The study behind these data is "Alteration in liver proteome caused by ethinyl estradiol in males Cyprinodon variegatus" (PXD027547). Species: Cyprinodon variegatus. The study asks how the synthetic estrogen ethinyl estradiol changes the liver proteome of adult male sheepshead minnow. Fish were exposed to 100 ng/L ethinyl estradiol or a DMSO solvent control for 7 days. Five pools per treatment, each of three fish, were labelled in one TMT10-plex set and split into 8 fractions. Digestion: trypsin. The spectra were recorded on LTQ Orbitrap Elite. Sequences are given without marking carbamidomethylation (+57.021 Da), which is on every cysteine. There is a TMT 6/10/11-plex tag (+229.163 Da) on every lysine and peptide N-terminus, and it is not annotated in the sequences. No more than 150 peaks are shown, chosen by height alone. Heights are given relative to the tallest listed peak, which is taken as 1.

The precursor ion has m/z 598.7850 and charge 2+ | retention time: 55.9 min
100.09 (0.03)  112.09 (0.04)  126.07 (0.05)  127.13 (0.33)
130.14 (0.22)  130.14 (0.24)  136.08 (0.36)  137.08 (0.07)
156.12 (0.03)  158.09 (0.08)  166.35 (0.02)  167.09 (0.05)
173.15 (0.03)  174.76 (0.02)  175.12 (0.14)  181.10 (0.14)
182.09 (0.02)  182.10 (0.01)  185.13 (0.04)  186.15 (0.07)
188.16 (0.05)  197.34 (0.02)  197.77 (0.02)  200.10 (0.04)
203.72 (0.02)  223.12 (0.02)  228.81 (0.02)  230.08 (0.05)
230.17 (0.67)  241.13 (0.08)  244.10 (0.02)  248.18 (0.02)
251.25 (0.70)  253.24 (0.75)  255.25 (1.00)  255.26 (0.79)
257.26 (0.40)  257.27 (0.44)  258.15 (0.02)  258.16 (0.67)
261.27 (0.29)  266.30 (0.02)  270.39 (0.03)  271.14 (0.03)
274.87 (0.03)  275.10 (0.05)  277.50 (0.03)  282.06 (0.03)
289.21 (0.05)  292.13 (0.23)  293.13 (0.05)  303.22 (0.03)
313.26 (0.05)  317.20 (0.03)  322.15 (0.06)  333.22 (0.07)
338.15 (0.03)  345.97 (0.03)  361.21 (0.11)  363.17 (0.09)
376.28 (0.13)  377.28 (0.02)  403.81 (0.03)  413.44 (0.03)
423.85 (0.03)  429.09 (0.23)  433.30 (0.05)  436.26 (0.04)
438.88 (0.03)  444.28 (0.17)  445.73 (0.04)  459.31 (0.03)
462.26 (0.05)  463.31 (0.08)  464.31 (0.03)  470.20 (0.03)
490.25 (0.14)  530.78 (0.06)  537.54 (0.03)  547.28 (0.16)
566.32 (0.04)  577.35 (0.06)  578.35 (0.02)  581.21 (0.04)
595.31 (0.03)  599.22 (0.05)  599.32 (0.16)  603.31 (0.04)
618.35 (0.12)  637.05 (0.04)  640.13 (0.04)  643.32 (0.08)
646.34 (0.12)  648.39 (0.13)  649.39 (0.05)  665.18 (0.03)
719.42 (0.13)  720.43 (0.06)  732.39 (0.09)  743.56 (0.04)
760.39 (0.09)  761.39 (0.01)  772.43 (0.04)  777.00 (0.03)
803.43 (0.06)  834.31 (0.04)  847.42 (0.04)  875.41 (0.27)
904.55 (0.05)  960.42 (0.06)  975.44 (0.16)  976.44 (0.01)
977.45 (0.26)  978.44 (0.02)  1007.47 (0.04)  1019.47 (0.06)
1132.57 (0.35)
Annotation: y2-CH4SO (258.16), intact tag (230.17), reporter ion (127.13), b6 (875.41), reporter ion (130.14), reporter ion (130.14), b3 (547.28), b2 (490.25), y1 (175.12), a4 (618.35), b4 (646.34), b1 (361.21), a5 (732.39), b5 (760.39), y1-NH3 (158.09), y6-CH4SO (643.32), a1 (333.22), y2 (322.15), a2 (462.26), a6 (847.42), imm(R-NH3) (112.09), b5+i (761.39)
Top candidate: MEGVNDM[Oxidation]R
Match confidence: highly likely
Mods: oxidation on M7
Chemical formula: C44[13C]4H82N13[15N]O17S2
Theoretical neutral mass: 1195.5528 Da
Share of listed intensity explained: 28%
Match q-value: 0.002